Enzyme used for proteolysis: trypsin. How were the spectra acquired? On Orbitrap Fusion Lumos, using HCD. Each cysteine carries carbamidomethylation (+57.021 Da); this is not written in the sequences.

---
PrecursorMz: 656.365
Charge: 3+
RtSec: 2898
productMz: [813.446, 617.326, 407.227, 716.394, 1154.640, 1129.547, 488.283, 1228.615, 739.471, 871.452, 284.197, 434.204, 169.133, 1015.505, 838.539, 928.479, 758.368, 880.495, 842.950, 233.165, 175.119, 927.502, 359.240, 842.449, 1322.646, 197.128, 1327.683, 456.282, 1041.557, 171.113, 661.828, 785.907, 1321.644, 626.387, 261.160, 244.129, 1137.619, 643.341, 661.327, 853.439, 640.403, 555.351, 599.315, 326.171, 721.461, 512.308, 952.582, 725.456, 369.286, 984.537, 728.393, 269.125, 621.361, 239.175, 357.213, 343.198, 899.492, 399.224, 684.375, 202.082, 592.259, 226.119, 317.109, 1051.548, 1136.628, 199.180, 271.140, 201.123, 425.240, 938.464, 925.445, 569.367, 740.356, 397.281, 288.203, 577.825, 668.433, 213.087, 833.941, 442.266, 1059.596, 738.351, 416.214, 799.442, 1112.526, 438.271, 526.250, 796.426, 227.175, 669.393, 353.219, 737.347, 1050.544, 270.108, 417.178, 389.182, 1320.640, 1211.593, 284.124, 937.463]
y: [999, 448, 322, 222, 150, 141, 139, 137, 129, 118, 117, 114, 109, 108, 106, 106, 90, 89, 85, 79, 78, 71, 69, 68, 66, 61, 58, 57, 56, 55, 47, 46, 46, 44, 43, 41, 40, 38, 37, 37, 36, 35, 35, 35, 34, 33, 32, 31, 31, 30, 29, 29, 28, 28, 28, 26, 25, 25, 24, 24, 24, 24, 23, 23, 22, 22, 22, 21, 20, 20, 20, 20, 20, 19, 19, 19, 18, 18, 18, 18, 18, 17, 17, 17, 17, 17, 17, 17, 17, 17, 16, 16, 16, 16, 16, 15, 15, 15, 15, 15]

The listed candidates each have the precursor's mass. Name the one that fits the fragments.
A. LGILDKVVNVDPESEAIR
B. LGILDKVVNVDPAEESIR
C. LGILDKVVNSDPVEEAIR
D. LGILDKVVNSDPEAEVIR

C - LGILDKVVNSDPVEEAIR.

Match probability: 99%
Peaks accounted for: 169.133 internal PV-CO; 171.113 b(2); 175.119 y(1); 197.128 internal PV; 199.180 internal IL-CO; 202.082 internal NS; 213.087 internal DP; 227.175 internal IL; 244.129 internal DK; 284.197 b(3); 288.203 y(2); 317.109 internal NSD; 326.171 internal PVE; 343.198 internal DKV; 357.213 internal LDK; 359.240 y(3); 369.286 a(4); 397.281 b(4); 399.224 internal GILD; 407.227 y(7)++; 442.266 internal DKVV; 456.282 internal LDKV; 488.283 y(4); 512.308 b(5); 526.250 internal PVEEA; 577.825 b(11)++; 599.315 y(5)-H2O; 617.326 y(5); 640.403 b(6); 716.394 y(6); 721.461 b(7)-H2O; 728.393 y(13)++; 739.471 b(7); 785.907 y(14)++; 796.426 y(7)-NH3; 813.446 y(7); 833.941 y(15)-NH3++; 838.539 b(8); 842.449 y(15)++; 842.950 y(15)++ isotope; 927.502 y(17)++; 928.479 y(8); 952.582 b(9); 1015.505 y(9); 1112.526 y(10)-NH3; 1129.547 y(10); 1136.628 b(11)-H2O; 1137.619 b(11)-NH3; 1154.640 b(11); 1211.593 y(11)-NH3; 1228.615 y(11); 1327.683 y(12)